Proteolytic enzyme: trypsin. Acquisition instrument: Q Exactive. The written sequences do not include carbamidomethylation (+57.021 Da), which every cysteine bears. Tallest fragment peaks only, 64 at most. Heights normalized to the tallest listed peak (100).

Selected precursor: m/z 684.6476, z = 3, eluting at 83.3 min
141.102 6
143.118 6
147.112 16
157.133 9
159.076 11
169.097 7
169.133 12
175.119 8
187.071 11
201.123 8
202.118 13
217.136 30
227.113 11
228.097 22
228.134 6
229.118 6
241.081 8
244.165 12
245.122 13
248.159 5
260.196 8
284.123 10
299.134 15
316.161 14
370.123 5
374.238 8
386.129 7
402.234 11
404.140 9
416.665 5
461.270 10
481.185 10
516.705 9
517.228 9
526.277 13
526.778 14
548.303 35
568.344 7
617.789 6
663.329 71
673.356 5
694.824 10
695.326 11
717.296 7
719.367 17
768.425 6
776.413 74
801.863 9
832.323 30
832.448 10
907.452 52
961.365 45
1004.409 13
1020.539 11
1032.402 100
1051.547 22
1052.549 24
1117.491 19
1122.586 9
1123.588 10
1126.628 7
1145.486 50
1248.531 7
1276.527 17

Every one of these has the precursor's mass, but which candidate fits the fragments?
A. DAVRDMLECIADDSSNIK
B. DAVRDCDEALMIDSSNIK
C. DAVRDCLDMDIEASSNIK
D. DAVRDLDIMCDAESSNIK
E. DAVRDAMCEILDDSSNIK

The answer is B, DAVRDCDEALMIDSSNIK.

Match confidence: 99%
Marked peaks: y(1) at 147.112, a(2) at 159.076, b(2) at 187.071, internal ID-CO at 201.123, internal NI at 228.134, internal ID at 229.118, y(2) at 260.196, y(3) at 374.238, internal DSSN at 404.140, b(7)²⁺ at 416.665, y(4) at 461.270, b(8)²⁺ at 481.185, b(9)²⁺ at 516.705, y(5) at 548.303, y(6) at 663.329, b(6) at 717.296, y(7) at 776.413, b(7) at 832.323, y(8) at 907.452, b(8) at 961.365, a(9) at 1004.409, y(9) at 1020.539, b(9) at 1032.402, a(10) at 1117.491, b(10) at 1145.486, a(11) at 1248.531, b(11) at 1276.527